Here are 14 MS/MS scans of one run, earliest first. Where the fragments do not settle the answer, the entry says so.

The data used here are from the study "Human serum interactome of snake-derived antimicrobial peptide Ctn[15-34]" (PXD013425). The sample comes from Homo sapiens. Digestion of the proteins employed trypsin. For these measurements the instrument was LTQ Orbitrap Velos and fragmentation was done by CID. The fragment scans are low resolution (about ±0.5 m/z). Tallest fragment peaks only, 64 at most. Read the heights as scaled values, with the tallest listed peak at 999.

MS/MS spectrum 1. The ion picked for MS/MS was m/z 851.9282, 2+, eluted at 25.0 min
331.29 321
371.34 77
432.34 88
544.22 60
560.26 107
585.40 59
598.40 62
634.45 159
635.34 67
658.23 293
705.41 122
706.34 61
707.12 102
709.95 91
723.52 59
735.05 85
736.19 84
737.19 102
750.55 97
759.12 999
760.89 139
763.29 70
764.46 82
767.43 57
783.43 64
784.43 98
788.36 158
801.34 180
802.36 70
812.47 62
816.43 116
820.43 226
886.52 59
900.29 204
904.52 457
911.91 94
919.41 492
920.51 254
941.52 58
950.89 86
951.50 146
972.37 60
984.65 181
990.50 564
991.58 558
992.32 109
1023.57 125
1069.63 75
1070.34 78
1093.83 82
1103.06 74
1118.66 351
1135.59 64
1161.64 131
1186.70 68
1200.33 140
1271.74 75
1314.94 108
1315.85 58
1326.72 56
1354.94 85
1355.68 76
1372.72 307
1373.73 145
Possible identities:
- ADS(fo)SPVKAGVETTTPSK | 50%
- ADSS(fo)PVKAGVETTTPSK | 40%
Peak labels for the leading candidate: y3 at 331.29 | y4 at 432.34 | b6 at 585.40 | y6 at 634.45 | y6 13C at 635.34 | y13 2+ at 658.23 | y15 2+ at 759.12 | y7 at 763.29 | b8-NH3 at 767.43 | b8 at 784.43 | y16 2+ at 816.43 | y9 at 919.41 | y9 13C at 920.51 | y10 at 990.50 | b11 at 1069.63 | y11 at 1118.66 | b13 at 1271.74 | b14-NH3 at 1355.68 | b14 at 1372.72 | b14 13C at 1373.73

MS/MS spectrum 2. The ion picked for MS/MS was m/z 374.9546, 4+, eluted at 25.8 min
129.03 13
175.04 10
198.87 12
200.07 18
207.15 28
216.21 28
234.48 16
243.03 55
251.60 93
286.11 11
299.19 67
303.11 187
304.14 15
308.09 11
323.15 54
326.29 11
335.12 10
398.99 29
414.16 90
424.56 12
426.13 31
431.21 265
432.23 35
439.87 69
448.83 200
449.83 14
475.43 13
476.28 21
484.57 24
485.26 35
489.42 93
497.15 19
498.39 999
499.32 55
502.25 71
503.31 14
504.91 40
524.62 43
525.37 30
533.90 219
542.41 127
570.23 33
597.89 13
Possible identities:
- AHVSFKPT(fo)VAQQR | 50%
- AHVS(fo)FKPTVAQQR | 25%
- AHVSFK(fo)PTVAQQR | 10%
- other | 15%
Taxon: Homo sapiens
Peak labels for the leading candidate: y3 2+ at 216.21 | y4 2+ at 251.60 | y2 at 303.11 | y7 2+ or y3-NH3 at 414.16 | y3 at 431.21 | y3 13C at 432.23 | b8 2+ at 448.83 | y4-NH3 at 485.26 | b9-H2O 2+ at 489.42 | b9 2+ at 498.39 | y4 at 502.25 | y4 13C at 503.31 | b10 2+ at 533.90 | b5 at 542.41

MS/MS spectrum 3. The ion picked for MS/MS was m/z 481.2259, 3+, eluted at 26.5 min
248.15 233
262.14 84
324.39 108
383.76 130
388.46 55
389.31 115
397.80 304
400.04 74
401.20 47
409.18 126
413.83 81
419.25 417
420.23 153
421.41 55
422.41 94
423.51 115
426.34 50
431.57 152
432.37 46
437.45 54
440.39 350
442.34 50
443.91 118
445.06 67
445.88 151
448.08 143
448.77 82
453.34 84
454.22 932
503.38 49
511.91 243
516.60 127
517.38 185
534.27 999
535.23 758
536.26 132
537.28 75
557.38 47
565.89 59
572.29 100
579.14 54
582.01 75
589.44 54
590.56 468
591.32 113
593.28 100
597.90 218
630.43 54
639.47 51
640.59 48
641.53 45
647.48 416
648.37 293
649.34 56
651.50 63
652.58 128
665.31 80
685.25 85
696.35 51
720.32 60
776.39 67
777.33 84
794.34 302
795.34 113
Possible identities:
- M(ox)NFKQELN(deam)GN(deam)TK | 90%
Elemental formula: C60H96N16O23S
Backbone bonds with an ion: 8 of 11
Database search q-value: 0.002
Taxon: Homo sapiens
Order not fixed by the main ion series: M1-N2, G9-N10, T11-K12
Peak labels: y2 at 248.15 | b2 at 262.14 | b6 2+ at 397.80 | b3 at 409.18 | y4 at 420.23 | y4 13C at 421.41 | y8 2+ at 453.34 | b7 2+ at 454.22 | b8 2+ at 511.91 | y9 2+ at 517.38 | y5 at 535.23 | y5 13C at 536.26 | y10 2+ at 590.56 | b10 2+ at 597.90 | b5 at 665.31 | b6-H2O at 776.39 | y7 at 777.33 | b6 at 794.34 | b6 13C at 795.34

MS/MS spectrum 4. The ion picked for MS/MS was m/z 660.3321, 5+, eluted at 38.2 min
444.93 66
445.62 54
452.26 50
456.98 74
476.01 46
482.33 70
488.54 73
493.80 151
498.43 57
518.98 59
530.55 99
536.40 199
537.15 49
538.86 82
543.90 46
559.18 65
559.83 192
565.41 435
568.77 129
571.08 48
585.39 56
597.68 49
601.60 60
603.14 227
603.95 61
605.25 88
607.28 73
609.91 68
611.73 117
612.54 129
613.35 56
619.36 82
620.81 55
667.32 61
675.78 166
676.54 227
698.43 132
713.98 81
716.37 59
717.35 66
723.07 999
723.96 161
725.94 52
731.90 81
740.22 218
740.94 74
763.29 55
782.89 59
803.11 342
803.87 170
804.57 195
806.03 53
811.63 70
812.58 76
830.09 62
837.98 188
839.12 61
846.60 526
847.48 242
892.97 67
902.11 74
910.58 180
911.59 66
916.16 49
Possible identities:
- KGHVLFRPTVSQQQSC(cam)PTC(cam)STSLLN(-nh3)GHFK | 35%
- other | 65%
Peak labels: b15 3+ at 565.41 | y5 at 585.39 | y6 at 698.43 | y13 2+ at 723.07 | b13 2+ at 740.22 | y14 2+ at 803.11 | y15 2+ at 846.60 | y16 2+ at 910.58

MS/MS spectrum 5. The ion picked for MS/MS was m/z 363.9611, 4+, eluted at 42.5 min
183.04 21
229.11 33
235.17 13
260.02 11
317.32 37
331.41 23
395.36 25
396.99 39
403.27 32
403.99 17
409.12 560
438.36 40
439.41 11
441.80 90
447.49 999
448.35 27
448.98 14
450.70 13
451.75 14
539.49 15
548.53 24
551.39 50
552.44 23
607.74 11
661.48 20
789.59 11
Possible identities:
- LDFREIQIYKK | 90%
Elemental formula: C68H109N17O18
Backbone bonds with an ion: 5 of 10
Order not fixed by the main ion series: F3-E5, I6-Q7, Y9-K11
Peak labels: b2 at 229.11 | y6 2+ at 396.99 | y9 3+ at 409.12 | y3 at 438.36 | y3 13C at 439.41 | y10 3+ at 447.49 | y4 at 551.39 | y4 13C at 552.44

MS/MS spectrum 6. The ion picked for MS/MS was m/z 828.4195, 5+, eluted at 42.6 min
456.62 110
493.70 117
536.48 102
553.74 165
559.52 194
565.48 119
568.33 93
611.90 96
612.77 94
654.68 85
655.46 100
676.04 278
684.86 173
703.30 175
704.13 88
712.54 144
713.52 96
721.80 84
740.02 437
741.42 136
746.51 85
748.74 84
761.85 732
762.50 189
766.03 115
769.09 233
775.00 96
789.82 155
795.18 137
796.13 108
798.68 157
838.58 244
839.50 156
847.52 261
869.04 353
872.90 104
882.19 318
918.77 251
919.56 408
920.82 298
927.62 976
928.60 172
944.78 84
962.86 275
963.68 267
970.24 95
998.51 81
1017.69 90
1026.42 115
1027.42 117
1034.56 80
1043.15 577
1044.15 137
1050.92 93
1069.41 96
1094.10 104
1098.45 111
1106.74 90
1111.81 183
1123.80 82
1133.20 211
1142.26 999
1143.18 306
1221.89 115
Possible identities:
- KGHVLFRPTVSQQQSC(cam)PTC(cam)STSLLN(deam)GHFKVTYDVSR picked at isotope +2 | 90%
Elemental formula: C179H283N53O56S2
Backbone bonds with an ion: 13 of 35
Taxon: Homo sapiens
Order not fixed by the main ion series: K1-R7, P8-V10, Q14-S15, P17-T18, S22-L23, N25-R36
Peak labels: b10 2+ at 568.33 | b11 2+ at 611.90 | b12 2+ at 676.04 | y12 2+ at 712.54 | b13 2+ at 740.02 | y20 3+ at 761.85 | y13 2+ at 769.09 | b7 at 838.58 | b15 2+ at 847.52 | y15 2+ at 869.04 | y16 2+ at 919.56 | b16 2+ at 927.62 | y18 2+ at 1043.15 | b19 2+ at 1106.74 | y20 2+ at 1142.26

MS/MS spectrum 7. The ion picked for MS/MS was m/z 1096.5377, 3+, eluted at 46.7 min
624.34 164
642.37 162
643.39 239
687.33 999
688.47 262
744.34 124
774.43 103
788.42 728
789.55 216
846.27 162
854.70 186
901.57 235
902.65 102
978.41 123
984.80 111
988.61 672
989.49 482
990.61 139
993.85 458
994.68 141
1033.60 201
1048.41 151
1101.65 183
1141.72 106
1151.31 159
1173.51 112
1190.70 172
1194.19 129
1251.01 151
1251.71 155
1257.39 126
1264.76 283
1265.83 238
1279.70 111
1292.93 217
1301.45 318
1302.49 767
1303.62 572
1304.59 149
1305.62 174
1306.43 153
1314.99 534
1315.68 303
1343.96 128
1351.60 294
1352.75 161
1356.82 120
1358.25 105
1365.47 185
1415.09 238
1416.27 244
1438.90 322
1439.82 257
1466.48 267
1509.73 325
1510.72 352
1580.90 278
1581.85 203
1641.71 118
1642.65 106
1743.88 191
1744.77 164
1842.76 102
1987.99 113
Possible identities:
- AGVETTTPSKQSN(deam)NKYAASSYLSLTPEQWK | 60%
- AGVETTTPSKQSNN(deam)KYAASSYLSLTPEQWK | 20%
- AGVETTTPSKQ(deam)SNNKYAASSYLSLTPEQWK | 10%
Peak labels for the leading candidate: b7-H2O at 642.37 | y5 at 687.33 | y5 13C at 688.47 | y6 at 788.42 | y6 13C at 789.55 | b16 2+ at 854.70 | y7 at 901.57 | y7 13C at 902.65 | y8 at 988.61 | y8 13C at 989.49 | y17 2+ at 993.85 | y9 at 1101.65 | b22-H2O 2+ at 1141.72 | b23 2+ at 1194.19 | b24 2+ at 1251.01 | y10 at 1264.76 | y10 13C at 1265.83 | b25 2+ at 1301.45 | b13 at 1302.49 | b13 13C at 1303.62 | y23 2+ at 1314.99 | y11 at 1351.60 | y11 13C at 1352.75 | y24 2+ at 1365.47 | y12 at 1438.90 | y12 13C at 1439.82 | y26 2+ at 1466.48 | y13 at 1509.73 | y13 13C at 1510.72 | y14 at 1580.90 | y14 13C at 1581.85 | y15 at 1743.88 | y15 13C at 1744.77

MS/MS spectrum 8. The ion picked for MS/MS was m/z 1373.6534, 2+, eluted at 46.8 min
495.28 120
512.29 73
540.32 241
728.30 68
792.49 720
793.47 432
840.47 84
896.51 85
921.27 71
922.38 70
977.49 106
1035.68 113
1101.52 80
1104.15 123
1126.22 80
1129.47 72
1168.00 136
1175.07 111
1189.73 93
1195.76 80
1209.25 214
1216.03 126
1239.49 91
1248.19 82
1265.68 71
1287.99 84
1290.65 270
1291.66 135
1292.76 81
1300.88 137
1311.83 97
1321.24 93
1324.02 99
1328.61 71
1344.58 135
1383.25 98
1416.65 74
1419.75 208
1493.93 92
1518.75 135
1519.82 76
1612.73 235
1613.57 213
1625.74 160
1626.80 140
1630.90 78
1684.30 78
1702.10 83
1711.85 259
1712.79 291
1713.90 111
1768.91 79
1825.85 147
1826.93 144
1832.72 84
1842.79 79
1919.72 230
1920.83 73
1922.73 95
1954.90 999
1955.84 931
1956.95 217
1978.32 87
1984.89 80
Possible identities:
- VTEPISAESGEQVERVNEPSILEM(ox)S | 99%
Elemental formula: C114H188N30O46S
Backbone bonds with an ion: 12 of 24
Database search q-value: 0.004
Taxon: Homo sapiens
Order not fixed by the main ion series: V1-E3, P4-I5, S6-S9, G10-Q12, P19-I21, L22-M24
Peak labels: y4 at 495.28 | a5 at 512.29 | b5 at 540.32 | y7 at 792.49 | y7 13C at 793.47 | b9-H2O at 896.51 | y8 at 921.27 | y20 2+ at 1104.15 | y22 2+ at 1209.25 | y11 at 1290.65 | y11 13C at 1291.66 | b24 2+ at 1321.24 | y12 at 1419.75 | y13 at 1518.75 | y13 13C at 1519.82 | b15 at 1612.73 | b15 13C at 1613.57 | b16 at 1711.85 | b16 13C at 1712.79 | b17 at 1825.85 | b17 13C at 1826.93 | y16 at 1832.72 | b18 at 1954.90 | b18 13C at 1955.84

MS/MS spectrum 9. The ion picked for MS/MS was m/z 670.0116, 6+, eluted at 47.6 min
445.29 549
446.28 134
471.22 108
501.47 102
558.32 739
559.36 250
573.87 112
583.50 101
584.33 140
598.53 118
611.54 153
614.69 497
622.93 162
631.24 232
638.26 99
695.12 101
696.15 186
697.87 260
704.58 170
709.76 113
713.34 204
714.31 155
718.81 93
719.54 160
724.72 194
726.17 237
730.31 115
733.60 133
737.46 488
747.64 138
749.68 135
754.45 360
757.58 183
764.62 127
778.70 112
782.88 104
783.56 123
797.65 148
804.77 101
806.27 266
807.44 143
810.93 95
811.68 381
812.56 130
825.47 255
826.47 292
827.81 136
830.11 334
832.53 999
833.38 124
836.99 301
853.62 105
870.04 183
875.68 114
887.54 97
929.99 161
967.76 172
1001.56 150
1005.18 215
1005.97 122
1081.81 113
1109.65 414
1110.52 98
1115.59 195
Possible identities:
- SFVHLEPMSHELPC(cam)GHTQTVQAHYILN(deam)GGTLLGLKK picked at isotope +1 | 80%
- other | 20%
Peak labels: y4 at 445.29 | y4 13C at 446.28 | b4 at 471.22 | y5 at 558.32 | y5 13C at 559.36 | b10 2+ at 583.50 | b5 at 584.33 | y12 2+ at 614.69 | b12 2+ at 704.58 | b6 at 713.34 | b22 3+ at 830.11 | b16 2+ or b24 3+ at 929.99 | y10 at 1001.56

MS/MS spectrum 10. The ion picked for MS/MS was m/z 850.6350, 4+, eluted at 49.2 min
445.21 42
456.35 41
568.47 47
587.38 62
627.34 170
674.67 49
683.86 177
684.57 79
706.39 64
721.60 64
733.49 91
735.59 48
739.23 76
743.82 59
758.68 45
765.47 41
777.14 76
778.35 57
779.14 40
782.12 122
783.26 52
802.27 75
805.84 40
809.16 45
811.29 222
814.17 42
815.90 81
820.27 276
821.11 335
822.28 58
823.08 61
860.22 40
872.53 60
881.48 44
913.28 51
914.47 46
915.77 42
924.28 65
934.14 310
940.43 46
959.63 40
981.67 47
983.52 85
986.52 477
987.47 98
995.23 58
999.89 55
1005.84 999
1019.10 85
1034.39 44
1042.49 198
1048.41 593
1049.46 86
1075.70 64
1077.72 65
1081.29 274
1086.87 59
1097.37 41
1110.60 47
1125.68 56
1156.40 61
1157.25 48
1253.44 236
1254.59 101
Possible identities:
- EHYNLSAATC(cam)SPGQM(ox)C(cam)GHYTQVVWAKTER picked at isotope +2 | 30%
- other | 70%
Peak labels: y17-H2O 3+ at 683.86 | y16 2+ at 1005.84

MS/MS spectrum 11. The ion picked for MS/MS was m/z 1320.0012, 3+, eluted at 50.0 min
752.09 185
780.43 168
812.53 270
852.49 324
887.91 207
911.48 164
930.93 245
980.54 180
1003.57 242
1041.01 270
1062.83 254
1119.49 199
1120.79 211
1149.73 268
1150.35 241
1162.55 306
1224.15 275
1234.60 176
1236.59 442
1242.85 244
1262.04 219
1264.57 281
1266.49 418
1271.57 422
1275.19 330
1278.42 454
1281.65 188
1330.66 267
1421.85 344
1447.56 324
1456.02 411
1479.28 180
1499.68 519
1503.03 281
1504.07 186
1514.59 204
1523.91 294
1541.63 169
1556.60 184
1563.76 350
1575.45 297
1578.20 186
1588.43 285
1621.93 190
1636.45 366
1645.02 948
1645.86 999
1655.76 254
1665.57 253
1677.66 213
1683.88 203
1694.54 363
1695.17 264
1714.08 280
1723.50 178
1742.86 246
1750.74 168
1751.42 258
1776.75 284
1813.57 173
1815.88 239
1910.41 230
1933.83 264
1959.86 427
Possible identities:
- VN(deam)QNLVYESGSLNFSKLEIQSQVDSQ(deam)HVGHSVLTAK | 15%
- VNQNLVYESGSLNFSKLEIQSQVDSQ(deam)HVGHSVLTAK picked at isotope +1 | 15%
- VNQN(deam)LVYESGSLNFSKLEIQSQVDSQ(deam)HVGHSVLTAK | 10%
- VNQ(deam)NLVYESGSLNFSKLEIQSQVDSQ(deam)HVGHSVLTAK | 5%
- other | 55%
Peak labels for the leading candidate: y8 at 812.53 | y9 at 911.48 | b18-H2O 2+ at 1003.57 | y12 at 1264.57 | b35 3+ at 1271.57 | y27 2+ or b26 2+ at 1456.02 | y28 2+ at 1499.68 | y29 2+ at 1563.76 | y31 2+ at 1695.17 | y32 2+ at 1751.42

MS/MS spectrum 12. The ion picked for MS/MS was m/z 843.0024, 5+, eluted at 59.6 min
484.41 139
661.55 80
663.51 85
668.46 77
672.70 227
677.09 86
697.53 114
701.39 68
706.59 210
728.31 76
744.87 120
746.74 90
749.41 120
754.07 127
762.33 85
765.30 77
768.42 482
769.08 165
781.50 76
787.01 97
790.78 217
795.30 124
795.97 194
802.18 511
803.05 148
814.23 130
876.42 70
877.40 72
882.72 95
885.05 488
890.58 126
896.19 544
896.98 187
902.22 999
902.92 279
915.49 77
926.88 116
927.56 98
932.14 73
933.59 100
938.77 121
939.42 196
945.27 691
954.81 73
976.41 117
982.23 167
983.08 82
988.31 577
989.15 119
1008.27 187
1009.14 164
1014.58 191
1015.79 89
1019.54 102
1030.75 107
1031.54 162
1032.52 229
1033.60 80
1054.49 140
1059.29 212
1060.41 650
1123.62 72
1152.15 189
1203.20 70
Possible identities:
- YFAHSILTVSEEEWNTGETYTC(cam)VVAHEALPN(deam)RVTER picked at isotope +1 | 80%
- YFAHSILTVSEEEWN(deam)TGETYTC(cam)VVAHEALPN(deam)RVTER | 5%
- other | 15%
Taxon: Homo sapiens
Peak labels for the leading candidate: y12 2+ at 697.53 | b6-H2O at 701.39 | y18 3+ at 706.59 | b13 2+ at 754.07 | y20 3+ at 768.42 | y21 3+ at 802.18 | y15 2+ at 876.42 | y23 3+ at 902.22 | b8-H2O at 915.49 | b8 at 933.59 | y24 3+ at 945.27 | y25 3+ at 988.31 | b9-H2O at 1014.58 | b9 at 1032.52 | b9 13C at 1033.60 | y18 2+ at 1059.29 | y27 3+ at 1060.41 | y19 2+ at 1123.62 | y20 2+ at 1152.15

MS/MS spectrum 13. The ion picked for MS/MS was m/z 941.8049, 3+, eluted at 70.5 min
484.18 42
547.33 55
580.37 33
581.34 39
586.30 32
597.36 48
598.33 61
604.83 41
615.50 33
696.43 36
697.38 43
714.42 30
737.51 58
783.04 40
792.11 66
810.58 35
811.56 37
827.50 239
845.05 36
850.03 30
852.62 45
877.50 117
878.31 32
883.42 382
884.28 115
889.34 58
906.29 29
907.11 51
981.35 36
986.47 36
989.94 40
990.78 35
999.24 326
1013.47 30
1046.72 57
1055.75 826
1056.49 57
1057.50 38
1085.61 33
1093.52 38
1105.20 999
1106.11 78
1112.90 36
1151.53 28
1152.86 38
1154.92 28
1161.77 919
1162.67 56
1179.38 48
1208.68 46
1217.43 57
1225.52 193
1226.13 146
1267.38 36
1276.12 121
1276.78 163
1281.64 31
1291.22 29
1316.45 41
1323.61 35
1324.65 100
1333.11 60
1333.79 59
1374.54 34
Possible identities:
- SANTQLVLETLAQMDDLQDFLSKDK | 99%
Elemental formula: C121H199N31O44S
Backbone bonds with an ion: 11 of 24
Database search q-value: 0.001
Taxon: Homo sapiens
Order not fixed by the main ion series: S1-N3, E9-A12, Q13-M14, L17-D19, F20-K23, D24-K25
Peak labels: b5-H2O at 484.18 | b6-H2O at 597.36 | b6-NH3 at 598.33 | b7-NH3 at 697.38 | b7 at 714.42 | y6 at 737.51 | y13 2+ at 792.11 | b8 or y14 2+ at 827.50 | y17 2+ at 999.24 | y18 2+ at 1055.75 | y9 at 1093.52 | y19 2+ at 1105.20 | y20 2+ at 1161.77 | y21 2+ at 1225.52 | y22 2+ at 1276.12 | b23 2+ at 1281.64 | y11 at 1323.61 | y23-NH3 2+ or y23-H2O 2+ at 1324.65

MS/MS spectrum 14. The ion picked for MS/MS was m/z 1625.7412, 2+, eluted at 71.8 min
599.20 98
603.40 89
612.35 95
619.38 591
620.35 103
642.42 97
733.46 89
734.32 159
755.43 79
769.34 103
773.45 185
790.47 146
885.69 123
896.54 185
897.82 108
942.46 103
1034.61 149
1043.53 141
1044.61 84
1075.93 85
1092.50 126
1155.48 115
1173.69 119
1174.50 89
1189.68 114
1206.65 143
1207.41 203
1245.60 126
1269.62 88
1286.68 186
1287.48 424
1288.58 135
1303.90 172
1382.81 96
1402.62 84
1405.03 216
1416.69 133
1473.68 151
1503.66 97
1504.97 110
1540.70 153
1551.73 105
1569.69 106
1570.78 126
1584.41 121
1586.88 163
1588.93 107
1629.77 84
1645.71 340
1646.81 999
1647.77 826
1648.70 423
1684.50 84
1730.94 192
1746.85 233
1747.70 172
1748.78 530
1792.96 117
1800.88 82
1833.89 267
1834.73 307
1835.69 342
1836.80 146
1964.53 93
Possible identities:
- TAGYGINILGMDPLSTPFDNEFYN(deam)GLC(cam)NR | 70%
- TAGYGINILGMDPLSTPFDNEFYNGLC(cam)N(deam)R | 15%
- TAGYGINILGMDPLSTPFDN(deam)EFYNGLC(cam)NR | 10%
Taxon: Homo sapiens
Peak labels for the leading candidate: y5 at 619.38 | y5 13C at 620.35 | y6 at 734.32 | b8-NH3 at 773.45 | b8 at 790.47 | b10-H2O at 942.46 | y9-H2O at 1155.48 | y9 at 1173.69 | y9 13C at 1174.50 | b12-NH3 at 1189.68 | b12 at 1206.65 | y10-H2O at 1269.62 | b13-NH3 at 1286.68 | y10 at 1287.48 | y10 13C at 1288.58 | y11 at 1402.62 | b14 at 1416.69 | b15 at 1503.66 | b16-H2O at 1586.88 | y13 at 1646.81 | y13 13C at 1647.77 | y15 at 1834.73 | y15 13C at 1835.69